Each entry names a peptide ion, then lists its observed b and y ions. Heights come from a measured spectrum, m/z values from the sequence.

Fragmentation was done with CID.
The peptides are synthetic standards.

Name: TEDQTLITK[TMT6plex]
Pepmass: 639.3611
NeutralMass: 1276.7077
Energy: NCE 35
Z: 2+
mz: [231.098, 346.124, 376.276, 402.773, 466.803, 474.183, 477.323, 524.316, 575.231, 590.407, 688.315, 703.492, 801.399, 804.539, 902.447, 932.598, 1047.625]
y: [3, 4, 45, 1, 3, 9, 100, 8, 15, 75, 31, 22, 44, 14, 18, 3, 5]
annotation: ["b2", "b3", "y1", "y5²⁺", "y6²⁺", "b4", "y2", "y7²⁺", "b5", "y3", "b6", "y4", "b7", "y5", "b8", "y6", "y7"]

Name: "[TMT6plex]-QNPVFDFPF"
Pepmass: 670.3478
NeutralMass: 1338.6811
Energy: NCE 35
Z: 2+
mz: [263.139, 358.229, 410.207, 472.272, 525.234, 569.324, 771.371, 815.461, 868.424, 930.488, 1077.557]
y: [54, 2, 11, 5, 9, 6, 3, 14, 2, 24, 100]
annotation: ["y2", "b1", "y3", "b2", "y4", "b3", "y6", "b5", "y7", "b6", "b7"]

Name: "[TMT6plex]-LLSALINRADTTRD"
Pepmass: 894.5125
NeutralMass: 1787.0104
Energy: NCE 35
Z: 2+
mz: [343.254, 456.338, 474.728, 492.241, 543.370, 555.863, 591.382, 607.268, 614.407, 648.896, 678.305, 699.419, 723.389, 727.492, 749.943, 827.994, 834.406, 840.576, 954.619, 1110.720, 1174.617, 1181.757, 1296.784, 1397.831, 1498.879]
y: [6, 5, 4, 31, 7, 2, 1, 2, 5, 12, 3, 2, 2, 9, 3, 100, 4, 7, 3, 4, 1, 3, 59, 1, 2]
annotation: ["b1", "b2", "y8²⁺", "y4", "b3", "b8²⁺", "b9²⁺", "y5", "b4", "b10²⁺", "y6", "b11²⁺", "y13²⁺", "b5", "b12²⁺", "b13²⁺", "y7", "b6", "b7", "b8", "y10", "b9", "b10", "b11", "b12"]

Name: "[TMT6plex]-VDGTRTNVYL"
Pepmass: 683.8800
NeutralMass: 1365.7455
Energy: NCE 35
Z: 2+
mz: [295.165, 329.239, 379.722, 430.245, 444.266, 487.267, 501.287, 508.277, 519.764, 536.801, 602.335, 609.324, 618.333, 758.436, 765.425, 866.473, 923.495, 973.526, 1038.521, 1072.595, 1235.658]
y: [9, 14, 8, 3, 82, 20, 3, 1, 6, 44, 12, 10, 84, 3, 5, 2, 100, 3, 27, 8, 1]
annotation: ["y2", "b1", "b5²⁺", "b6²⁺", "b2", "b7²⁺", "b3", "y4", "y9²⁺", "b8²⁺", "b4", "y5", "b9²⁺", "b5", "y6", "y7", "y8", "b7", "y9", "b8", "b9"]

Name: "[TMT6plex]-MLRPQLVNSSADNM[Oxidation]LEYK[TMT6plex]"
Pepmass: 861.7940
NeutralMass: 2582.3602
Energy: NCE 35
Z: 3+
mz: [376.276, 539.339, 591.355, 634.871, 668.382, 678.387, 713.906, 771.419, 781.466, 828.440, 901.958, 958.500, 1023.021, 1042.544, 1181.703]
y: [30, 60, 10, 10, 50, 20, 10, 100, 50, 90, 40, 20, 40, 30, 30]
annotation: ["y1", "y2", "b8²⁺", "b9²⁺", "y3", "b10²⁺", "b11²⁺", "b12²⁺", "y4", "b13²⁺", "b14²⁺", "b15²⁺", "b16²⁺", "y6", "b8"]

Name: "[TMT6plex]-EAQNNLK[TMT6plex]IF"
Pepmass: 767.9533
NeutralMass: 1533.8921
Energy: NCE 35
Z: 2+
mz: [359.213, 430.250, 489.303, 558.308, 588.851, 628.872, 636.428, 672.351, 685.414, 749.512, 786.394, 863.555, 899.478, 977.598, 1105.657, 1176.694]
y: [11, 7, 1, 9, 1, 100, 11, 7, 98, 15, 7, 5, 10, 9, 6, 13]
annotation: ["b1", "b2", "y6²⁺", "b3", "y8²⁺", "b7²⁺", "y3", "b4", "b8²⁺", "y4", "b5", "y5", "b6", "y6", "y7", "y8"]

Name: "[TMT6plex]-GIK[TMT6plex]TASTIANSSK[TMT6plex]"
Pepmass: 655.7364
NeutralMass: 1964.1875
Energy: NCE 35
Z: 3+
mz: [376.276, 379.270, 429.794, 463.308, 465.313, 508.829, 550.340, 554.314, 559.353, 604.838, 615.895, 651.413, 664.383, 708.435, 735.420, 751.951, 757.534, 795.467, 840.009, 848.504, 858.581, 929.618, 949.552, 1036.584, 1107.621, 1117.698, 1208.668]
y: [14, 6, 7, 19, 11, 20, 54, 1, 69, 2, 100, 1, 26, 33, 46, 20, 3, 7, 1, 9, 1, 3, 4, 3, 2, 2, 1]
annotation: ["y1", "b3²⁺", "b4²⁺", "y2", "b5²⁺", "b6²⁺", "y3", "y9²⁺", "b7²⁺", "y10²⁺", "b8²⁺", "b9²⁺", "y4", "b10²⁺", "y5", "b11²⁺", "b3", "b12²⁺", "y12²⁺", "y6", "b4", "b5", "y7", "y8", "y9", "b7", "y10"]

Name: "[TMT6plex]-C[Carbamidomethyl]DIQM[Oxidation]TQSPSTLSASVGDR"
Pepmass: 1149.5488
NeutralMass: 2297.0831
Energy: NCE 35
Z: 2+
mz: [505.228, 618.312, 691.337, 746.370, 1089.553, 1122.512, 1176.585, 1209.544, 1304.644, 1405.692, 1793.870]
y: [100, 40, 40, 60, 100, 40, 60, 40, 20, 40, 40]
annotation: ["b2", "b3", "y7", "b4", "y11", "b7", "y12", "b8", "y13", "y14", "y17"]

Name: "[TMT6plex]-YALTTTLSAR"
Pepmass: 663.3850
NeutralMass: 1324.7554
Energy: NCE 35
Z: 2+
mz: [246.156, 333.188, 393.234, 431.753, 446.272, 464.271, 547.320, 577.355, 648.367, 678.402, 749.415, 779.450, 862.499, 880.498, 933.536, 993.582, 1080.614, 1151.651]
y: [3, 6, 56, 32, 6, 56, 13, 60, 30, 24, 50, 22, 76, 32, 100, 24, 24, 11]
annotation: ["y2", "y3", "b1", "y8²⁺", "y4", "b2", "y5", "b3", "y6", "b4", "y7", "b5", "y8", "b6", "y9", "b7", "b8", "b9"]

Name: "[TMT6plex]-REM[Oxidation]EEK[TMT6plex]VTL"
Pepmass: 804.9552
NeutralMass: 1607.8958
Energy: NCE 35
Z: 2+
mz: [688.884, 689.476, 739.408, 818.518]
y: [50, 100, 50, 50]
annotation: ["b7²⁺", "y4", "b8²⁺", "y5"]

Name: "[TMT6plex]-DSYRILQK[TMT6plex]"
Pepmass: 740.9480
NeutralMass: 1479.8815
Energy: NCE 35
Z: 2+
mz: [345.197, 376.276, 504.334, 525.337, 553.314, 568.853, 617.418, 730.502, 751.394, 864.478, 977.562, 1105.620, 1136.699]
y: [3, 6, 3, 2, 3, 100, 5, 5, 2, 1, 2, 4, 3]
annotation: ["b1", "y1", "y2", "y6²⁺", "b7²⁺", "y7²⁺", "y3", "y4", "b4", "b5", "b6", "b7", "y7"]

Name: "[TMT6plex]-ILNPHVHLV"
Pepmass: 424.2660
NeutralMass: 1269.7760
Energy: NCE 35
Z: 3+
mz: [231.170, 343.254, 351.208, 368.229, 402.750, 452.284, 456.338, 467.298, 520.814, 570.381, 577.356, 604.357, 701.409, 903.561]
y: [5, 2, 9, 1, 8, 7, 2, 4, 100, 10, 17, 2, 1, 3]
annotation: ["y2", "b1", "y6²⁺", "y3", "b5²⁺", "b6²⁺", "b2", "y4", "b7²⁺", "b3", "b8²⁺", "y5", "y6", "b6"]

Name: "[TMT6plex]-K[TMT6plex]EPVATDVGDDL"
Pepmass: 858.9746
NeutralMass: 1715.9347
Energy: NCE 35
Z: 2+
mz: [518.246, 542.842, 587.428, 600.355, 649.890, 678.400, 716.471, 734.320, 735.914, 793.427, 805.357, 813.523, 912.592, 983.629, 1001.479, 1084.677, 1199.704, 1298.772]
y: [2, 5, 6, 100, 19, 9, 16, 2, 58, 78, 3, 1, 9, 8, 7, 4, 7, 1]
annotation: ["y5", "b6²⁺", "b1", "b7²⁺", "b8²⁺", "b9²⁺", "b2", "y7", "b10²⁺", "b11²⁺", "y8", "b3", "b4", "b5", "y10", "b6", "b7", "b8"]